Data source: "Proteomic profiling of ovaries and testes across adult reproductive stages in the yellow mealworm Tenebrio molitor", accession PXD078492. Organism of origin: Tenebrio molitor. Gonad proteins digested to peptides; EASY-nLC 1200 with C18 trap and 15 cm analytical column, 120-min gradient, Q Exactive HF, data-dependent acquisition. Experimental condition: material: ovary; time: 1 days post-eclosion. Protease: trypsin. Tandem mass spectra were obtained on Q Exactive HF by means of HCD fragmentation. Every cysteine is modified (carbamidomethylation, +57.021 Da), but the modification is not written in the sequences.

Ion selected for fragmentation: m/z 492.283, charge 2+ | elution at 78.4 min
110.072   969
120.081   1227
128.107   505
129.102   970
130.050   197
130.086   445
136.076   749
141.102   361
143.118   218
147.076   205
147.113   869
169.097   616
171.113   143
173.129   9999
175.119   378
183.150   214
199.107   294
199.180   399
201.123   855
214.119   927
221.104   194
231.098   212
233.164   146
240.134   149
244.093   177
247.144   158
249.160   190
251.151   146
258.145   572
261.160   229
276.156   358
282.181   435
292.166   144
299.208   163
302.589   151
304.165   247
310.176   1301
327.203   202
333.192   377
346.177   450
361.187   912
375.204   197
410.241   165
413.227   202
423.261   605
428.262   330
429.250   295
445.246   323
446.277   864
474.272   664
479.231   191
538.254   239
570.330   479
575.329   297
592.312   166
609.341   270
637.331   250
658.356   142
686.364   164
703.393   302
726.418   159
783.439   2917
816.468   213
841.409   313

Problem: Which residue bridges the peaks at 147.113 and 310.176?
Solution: The interval measures 163.063 and matches tyrosine (Y), residue mass 163.063.

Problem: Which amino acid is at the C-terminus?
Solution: K (lysine).

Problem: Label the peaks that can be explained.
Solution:
147.113 y1+
310.176 y2+
423.261 y3+
570.330 y4+
726.418 y6+
783.439 y7+
201.123 b2+
258.145 b3+
129.102 y1-H2O+
130.086 y1-NH3+
292.166 y2-H2O+
240.134 b3-H2O+
173.129 a2+
143.118 int(IG-CO)
171.113 int(IG)
214.119 int(GGV)
233.164 int(FL-CO)
247.144 int(VF)
261.160 int(FL)
304.165 int(GVF)
327.203 int(IGGV)
361.187 int(GGVF)
120.081 immonium F
136.076 immonium Y

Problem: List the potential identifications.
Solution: SIGGVFLYK
Est. probability: 0.99